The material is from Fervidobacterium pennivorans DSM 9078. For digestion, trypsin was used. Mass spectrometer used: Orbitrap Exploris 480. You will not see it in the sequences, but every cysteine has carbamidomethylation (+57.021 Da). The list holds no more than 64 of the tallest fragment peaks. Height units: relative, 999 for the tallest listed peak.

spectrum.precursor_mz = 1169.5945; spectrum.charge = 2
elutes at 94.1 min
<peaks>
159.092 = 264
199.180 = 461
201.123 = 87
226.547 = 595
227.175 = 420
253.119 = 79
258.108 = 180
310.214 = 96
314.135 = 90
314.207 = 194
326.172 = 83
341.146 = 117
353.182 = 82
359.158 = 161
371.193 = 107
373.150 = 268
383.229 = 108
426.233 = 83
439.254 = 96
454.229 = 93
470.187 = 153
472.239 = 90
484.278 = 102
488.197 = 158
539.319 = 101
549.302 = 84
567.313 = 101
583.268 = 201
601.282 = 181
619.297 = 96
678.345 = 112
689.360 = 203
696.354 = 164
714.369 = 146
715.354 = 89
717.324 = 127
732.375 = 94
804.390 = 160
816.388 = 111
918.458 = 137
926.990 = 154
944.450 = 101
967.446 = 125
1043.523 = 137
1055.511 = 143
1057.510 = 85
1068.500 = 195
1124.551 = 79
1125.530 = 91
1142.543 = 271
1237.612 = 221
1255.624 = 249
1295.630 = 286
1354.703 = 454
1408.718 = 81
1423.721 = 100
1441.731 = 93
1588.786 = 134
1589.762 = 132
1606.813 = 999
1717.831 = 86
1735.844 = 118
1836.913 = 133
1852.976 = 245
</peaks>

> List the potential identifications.
LLSSTTEPTINITYDHSIVSF
Confidence in the match: 99%

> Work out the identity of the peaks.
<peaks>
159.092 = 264 ?
199.180 = 461 a2
201.123 = 87 int(LS)
226.547 = 595 ?
227.175 = 420 b2
253.119 = 79 y2
258.108 = 180 ?
310.214 = 96 ?
314.135 = 90 ?
314.207 = 194 b3
326.172 = 83 ?
341.146 = 117 ?
353.182 = 82 ?
359.158 = 161 ?
371.193 = 107 ?
373.150 = 268 ?
383.229 = 108 b4-H2O
426.233 = 83 int(PTIN)
439.254 = 96 ?
454.229 = 93 ?
470.187 = 153 ?
472.239 = 90 ?
484.278 = 102 b5-H2O
488.197 = 158 ?
539.319 = 101 int(PTINI)
549.302 = 84 ?
567.313 = 101 ?
583.268 = 201 ?
601.282 = 181 ?
619.297 = 96 ?
678.345 = 112 ?
689.360 = 203 y6
696.354 = 164 y12-NH3²⁺
714.369 = 146 b7-H2O
715.354 = 89 ?
717.324 = 127 ?
732.375 = 94 b7
804.390 = 160 y7
816.388 = 111 ?
918.458 = 137 ?
926.990 = 154 ?
944.450 = 101 ?
967.446 = 125 y8
1043.523 = 137 b19²⁺
1055.511 = 143 ?
1057.510 = 85 ?
1068.500 = 195 y9
1124.551 = 79 ?
1125.530 = 91 ?
1142.543 = 271 ?
1237.612 = 221 ?
1255.624 = 249 ?
1295.630 = 286 y11
1354.703 = 454 b13-NH3
1408.718 = 81 y12
1423.721 = 100 ?
1441.731 = 93 ?
1588.786 = 134 y14-H2O
1589.762 = 132 y14-NH3
1606.813 = 999 y14
1717.831 = 86 y15-H2O
1735.844 = 118 y15
1836.913 = 133 y16
1852.976 = 245 ?
</peaks>

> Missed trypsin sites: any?
It has none.

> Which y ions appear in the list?
y2, y6, y7, y8, y9, y11, y12, y14, y15 and y16.